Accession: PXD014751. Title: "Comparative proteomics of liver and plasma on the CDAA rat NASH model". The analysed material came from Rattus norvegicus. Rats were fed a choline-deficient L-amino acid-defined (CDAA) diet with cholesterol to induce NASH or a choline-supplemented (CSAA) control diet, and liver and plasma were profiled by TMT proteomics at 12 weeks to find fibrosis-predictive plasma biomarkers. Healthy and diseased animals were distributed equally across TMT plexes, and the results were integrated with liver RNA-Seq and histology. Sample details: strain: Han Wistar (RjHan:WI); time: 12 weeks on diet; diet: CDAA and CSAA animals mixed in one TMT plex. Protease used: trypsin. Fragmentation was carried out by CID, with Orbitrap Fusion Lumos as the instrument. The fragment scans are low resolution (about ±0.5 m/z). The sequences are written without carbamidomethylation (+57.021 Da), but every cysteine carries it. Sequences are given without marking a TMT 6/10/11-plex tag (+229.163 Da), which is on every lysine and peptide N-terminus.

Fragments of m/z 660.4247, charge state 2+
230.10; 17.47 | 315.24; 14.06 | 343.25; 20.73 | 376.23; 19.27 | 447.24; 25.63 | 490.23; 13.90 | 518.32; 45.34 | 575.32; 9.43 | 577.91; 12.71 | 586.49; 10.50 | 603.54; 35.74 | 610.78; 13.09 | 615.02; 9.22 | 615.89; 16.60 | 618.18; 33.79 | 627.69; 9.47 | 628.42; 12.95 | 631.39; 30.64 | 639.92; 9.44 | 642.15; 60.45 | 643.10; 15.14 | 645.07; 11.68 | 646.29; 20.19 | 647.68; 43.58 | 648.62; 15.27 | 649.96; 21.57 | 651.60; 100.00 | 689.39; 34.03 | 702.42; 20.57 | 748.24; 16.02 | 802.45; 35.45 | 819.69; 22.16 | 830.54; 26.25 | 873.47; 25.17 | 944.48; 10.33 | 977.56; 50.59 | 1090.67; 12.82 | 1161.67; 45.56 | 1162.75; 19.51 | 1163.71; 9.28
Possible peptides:
  IFQAIAAK (0.99)
Molecular formula: C57[13C]8H108N12[15N]2O14 | Calculated monoisotopic mass: 1318.8379 Da | Backbone bonds with an ion: 7 of 7 | Order taken from the database: none
Ion assignments: 376.23 = y(1), 447.24 = y(2), 518.32 = y(3), 631.39 = y(4), 702.42 = y(5), 830.54 = y(6), 977.56 = y(7), 343.25 = b(1), 490.23 = b(2), 618.18 = b(3), 689.39 = b(4), 802.45 = b(5), 873.47 = b(6), 944.48 = b(7), 315.24 = a(1), 651.60 = precursor-H2O++